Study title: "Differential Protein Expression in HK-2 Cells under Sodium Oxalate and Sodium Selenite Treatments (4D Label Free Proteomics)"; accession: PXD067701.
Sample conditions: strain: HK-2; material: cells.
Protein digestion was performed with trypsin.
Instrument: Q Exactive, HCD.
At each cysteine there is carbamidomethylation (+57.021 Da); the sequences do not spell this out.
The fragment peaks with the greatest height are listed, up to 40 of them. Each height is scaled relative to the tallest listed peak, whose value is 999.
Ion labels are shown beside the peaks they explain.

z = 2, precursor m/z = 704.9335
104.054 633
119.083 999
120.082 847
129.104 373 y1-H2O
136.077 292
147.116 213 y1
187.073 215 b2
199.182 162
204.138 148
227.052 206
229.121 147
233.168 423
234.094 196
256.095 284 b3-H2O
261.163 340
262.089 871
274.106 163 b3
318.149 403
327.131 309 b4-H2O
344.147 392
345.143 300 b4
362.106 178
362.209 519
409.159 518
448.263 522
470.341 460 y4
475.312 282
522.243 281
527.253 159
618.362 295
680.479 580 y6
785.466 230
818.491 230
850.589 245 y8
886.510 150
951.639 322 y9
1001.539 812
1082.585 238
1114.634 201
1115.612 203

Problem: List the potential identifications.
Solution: DASALTGIPLPLIK (very high, 99%)